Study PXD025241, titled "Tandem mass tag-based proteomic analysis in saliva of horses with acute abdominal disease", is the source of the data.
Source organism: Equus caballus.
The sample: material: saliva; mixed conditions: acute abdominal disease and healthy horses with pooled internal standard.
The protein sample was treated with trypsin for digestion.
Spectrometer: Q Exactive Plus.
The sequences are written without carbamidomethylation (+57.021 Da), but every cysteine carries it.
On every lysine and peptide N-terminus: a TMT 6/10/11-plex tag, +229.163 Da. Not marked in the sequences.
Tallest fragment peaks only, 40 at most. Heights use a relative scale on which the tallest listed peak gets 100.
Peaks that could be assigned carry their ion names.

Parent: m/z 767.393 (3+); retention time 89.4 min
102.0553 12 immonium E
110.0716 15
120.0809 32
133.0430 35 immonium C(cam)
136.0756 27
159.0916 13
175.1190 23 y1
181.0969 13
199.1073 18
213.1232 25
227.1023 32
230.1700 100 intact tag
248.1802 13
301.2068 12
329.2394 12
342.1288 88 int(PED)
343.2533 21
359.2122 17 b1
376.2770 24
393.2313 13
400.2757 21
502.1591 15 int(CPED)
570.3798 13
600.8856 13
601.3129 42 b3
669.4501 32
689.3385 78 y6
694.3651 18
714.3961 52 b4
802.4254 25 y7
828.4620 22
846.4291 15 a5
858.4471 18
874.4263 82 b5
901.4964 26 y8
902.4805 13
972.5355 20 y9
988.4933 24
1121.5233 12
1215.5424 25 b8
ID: EQNICPEDLAVIPMTANR, probability 0.99
Modifications: only the fixed ones; Chemical formula: C94[13C]4H163N26[15N]O32S2; Intensity explained: 59%; Bonds covered: 10 of 17; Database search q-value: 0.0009; Taxon: Equus caballus; Neutral mass: 2299.157 Da